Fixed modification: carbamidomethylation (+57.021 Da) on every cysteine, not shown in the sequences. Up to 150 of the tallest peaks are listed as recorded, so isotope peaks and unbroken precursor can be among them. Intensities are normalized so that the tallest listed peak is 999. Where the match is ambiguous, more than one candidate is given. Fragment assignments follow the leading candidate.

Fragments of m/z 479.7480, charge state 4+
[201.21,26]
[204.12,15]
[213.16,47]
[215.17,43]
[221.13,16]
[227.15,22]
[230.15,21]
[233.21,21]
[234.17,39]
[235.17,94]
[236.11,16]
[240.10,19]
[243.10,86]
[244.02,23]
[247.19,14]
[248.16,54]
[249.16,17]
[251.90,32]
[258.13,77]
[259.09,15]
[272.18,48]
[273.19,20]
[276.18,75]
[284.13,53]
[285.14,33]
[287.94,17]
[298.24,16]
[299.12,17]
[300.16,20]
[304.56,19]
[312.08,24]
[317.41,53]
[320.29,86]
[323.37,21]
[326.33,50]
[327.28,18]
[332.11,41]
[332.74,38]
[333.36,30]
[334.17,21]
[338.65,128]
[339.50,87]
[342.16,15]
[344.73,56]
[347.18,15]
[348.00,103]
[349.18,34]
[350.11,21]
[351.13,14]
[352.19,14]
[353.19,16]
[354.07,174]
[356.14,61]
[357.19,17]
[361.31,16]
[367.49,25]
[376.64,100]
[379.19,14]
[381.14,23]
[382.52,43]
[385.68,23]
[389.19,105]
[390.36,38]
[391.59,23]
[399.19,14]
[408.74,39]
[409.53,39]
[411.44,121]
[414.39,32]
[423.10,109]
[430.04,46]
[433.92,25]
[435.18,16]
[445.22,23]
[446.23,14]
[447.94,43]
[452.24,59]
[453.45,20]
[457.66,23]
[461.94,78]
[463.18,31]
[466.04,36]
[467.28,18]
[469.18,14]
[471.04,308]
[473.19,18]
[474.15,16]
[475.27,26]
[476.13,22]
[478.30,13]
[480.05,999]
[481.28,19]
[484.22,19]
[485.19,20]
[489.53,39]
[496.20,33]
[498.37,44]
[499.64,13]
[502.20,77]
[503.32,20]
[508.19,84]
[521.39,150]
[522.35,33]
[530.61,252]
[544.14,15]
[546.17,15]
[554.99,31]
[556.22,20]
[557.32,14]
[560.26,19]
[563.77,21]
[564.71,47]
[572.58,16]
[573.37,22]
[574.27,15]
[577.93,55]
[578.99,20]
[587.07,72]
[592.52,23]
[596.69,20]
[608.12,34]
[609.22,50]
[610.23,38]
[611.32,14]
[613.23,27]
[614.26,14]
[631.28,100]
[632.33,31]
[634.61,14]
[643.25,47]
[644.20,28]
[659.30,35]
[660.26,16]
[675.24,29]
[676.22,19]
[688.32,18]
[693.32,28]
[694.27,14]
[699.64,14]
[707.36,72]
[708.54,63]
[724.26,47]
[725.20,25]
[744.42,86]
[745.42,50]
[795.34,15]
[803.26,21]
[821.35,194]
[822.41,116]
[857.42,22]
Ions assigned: 276.18 [y2], 389.19 [y3], 502.20 [y4], 631.28 [y5], 744.42 [y6], 857.42 [y7], 356.14 [b3], 608.12 [b5], 423.10 [b7++], 530.61 [b9++], 643.25 [b11++], 821.35 [b14++], 258.13 [y2-H2O], 354.07 [b6++ or b9+++], 357.19 [b3 iso1], 390.36 [y3 iso1], 503.32 [y4 iso1], 632.33 [y5 iso1], 745.42 [y6 iso1]
Proposed sequence: HM[Oxidation]AHDVHNTLLEIIEK 99%
Molecular formula: C83H134N24O26S | Calculated monoisotopic mass: 1914.9622 Da | Precursor error: +0.4 ppm | Intensity explained: 22% | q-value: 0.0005 | Precursor neutral mass: 1914.963 Da

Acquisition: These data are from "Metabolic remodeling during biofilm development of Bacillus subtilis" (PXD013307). Organism: Bacillus subtilis subsp. subtilis NCIB 3610 = ATCC 6051 = DSM 10. Sample details: strain: NCIB 3610; material: pellicle biofilm cells; time: 32 h. The protein sample was treated with trypsin for digestion. Fragmentation type: HCD. Low-resolution MS/MS; allow 0.5 m/z on fragment masses.